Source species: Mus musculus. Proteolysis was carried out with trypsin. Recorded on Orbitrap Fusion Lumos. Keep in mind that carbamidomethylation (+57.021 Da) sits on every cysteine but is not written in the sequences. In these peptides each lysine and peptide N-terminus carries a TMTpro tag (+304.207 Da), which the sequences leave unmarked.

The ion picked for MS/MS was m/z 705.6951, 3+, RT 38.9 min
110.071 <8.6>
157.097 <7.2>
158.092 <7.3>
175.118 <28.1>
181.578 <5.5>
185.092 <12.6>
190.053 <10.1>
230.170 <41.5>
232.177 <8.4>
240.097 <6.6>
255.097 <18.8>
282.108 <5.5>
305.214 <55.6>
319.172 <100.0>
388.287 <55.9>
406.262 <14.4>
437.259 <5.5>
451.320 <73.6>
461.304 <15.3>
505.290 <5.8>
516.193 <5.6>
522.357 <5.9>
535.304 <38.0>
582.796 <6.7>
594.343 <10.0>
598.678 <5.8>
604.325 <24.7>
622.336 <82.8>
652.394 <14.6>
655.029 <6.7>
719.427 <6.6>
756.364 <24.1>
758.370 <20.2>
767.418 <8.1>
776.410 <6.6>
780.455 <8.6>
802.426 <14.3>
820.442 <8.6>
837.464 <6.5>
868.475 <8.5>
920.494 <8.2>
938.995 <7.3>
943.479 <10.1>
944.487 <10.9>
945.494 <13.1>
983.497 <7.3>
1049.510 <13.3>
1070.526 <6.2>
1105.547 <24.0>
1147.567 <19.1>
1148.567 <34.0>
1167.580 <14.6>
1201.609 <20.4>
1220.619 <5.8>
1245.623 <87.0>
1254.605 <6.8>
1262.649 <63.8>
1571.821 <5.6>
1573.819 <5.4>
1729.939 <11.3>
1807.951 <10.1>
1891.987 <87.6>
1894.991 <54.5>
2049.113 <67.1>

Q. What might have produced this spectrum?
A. TESPTQPSDTDKNS [99%]

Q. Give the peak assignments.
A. y3 = 652.394, y4 = 767.418, y5 = 868.475, y6 = 983.497, y7 = 1070.526, y8 = 1167.580, b1 = 406.262, b2 = 535.304, b3 = 622.336, b5 = 820.442, b3-H2O = 604.325, b5-H2O = 802.426, a3 = 594.343, intact tag = 305.214

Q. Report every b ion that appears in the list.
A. b1, b2, b3 and b5.

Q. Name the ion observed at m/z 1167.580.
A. Ion y8 is the peak at m/z 1167.580: the last 8 residues (PSDTDKNS), charge 1+.

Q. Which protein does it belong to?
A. U3 small nucleolar RNA-associated protein 15 homolog (Utp15, Q8C7V3), residues 515 to 528.